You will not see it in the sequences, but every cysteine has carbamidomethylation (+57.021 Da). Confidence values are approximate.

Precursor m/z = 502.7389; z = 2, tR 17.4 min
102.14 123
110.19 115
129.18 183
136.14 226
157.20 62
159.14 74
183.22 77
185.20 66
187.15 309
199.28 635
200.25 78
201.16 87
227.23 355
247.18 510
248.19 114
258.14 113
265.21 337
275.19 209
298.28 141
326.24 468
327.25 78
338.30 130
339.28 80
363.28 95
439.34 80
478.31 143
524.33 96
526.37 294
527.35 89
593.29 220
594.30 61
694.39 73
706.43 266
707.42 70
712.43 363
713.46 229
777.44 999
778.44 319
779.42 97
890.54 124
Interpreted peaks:
| m/z | ion |
|---|---|
| 326.24 | y3 +HGI |
| 439.34 | y4 +I |
| 526.37 | y5 +S |
| 712.43 | y7 +GE |
| 694.39 | y7-H2O |
| 275.19 | b2-H2O |
| 102.14 | a1 |
| 265.21 | a2 |
| 110.19 | imm(H) |
| 136.14 | imm(Y) |
| 527.35 | y5+i |
Candidate peptides:
  EYGESIHGI (99%)
Mods: none | Explained intensity: 29% | Bonds covered: 4 of 8 | Precursor neutral mass: 1003.463 Da

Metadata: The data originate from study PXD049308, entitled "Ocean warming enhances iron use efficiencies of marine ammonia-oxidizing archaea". Species of origin: Nitrosopumilus maritimus SCM1. Sample details: strain: SCM1; material: whole cells; medium: trace metal clean medium with 1 mM ammonia. Enzyme used for proteolysis: trypsin. The instrument used was Orbitrap Fusion. Fragment m/z values are accurate only to about 0.5.